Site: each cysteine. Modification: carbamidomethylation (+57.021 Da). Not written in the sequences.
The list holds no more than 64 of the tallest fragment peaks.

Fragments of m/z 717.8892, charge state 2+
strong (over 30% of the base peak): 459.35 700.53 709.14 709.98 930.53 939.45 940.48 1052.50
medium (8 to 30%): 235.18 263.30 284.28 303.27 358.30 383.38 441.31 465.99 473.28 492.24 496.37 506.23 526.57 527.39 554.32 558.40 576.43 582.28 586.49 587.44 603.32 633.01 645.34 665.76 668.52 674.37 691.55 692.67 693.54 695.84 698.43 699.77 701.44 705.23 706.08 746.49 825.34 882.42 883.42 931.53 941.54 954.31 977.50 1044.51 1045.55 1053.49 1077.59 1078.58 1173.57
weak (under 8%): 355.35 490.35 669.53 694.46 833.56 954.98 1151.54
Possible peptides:
#1 GIIVIGGGGESHPNK	99%
Modifications: none
Chemical formula: C62H103N19O20
Calculated mass: 1433.7627 Da
Organism: Magallana gigas
Measured neutral mass: 1433.764 Da
Stretches of unproven order: G1-I2, G8-E10, S11-H12, P13-K15
Fragment ions: b3 at 284.28, a4 at 355.35, y3 at 358.30, b4 at 383.38, b5 at 496.37, y12(2+) at 576.43, y5 at 582.28, y13(2+) at 633.01, prec-H2O(2+) at 709.14, y8 at 825.34, y9 at 882.42, y9 13C at 883.42, y10 at 939.45, y11 at 1052.50, y11 13C at 1053.49, b12 at 1077.59, b12 13C at 1078.58, y12 at 1151.54

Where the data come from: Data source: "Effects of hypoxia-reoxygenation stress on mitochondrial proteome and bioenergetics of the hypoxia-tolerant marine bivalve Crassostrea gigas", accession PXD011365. Source species: Magallana gigas. The peptides result from digestion with trypsin. MS2 resolution: low (0.5 m/z tolerance).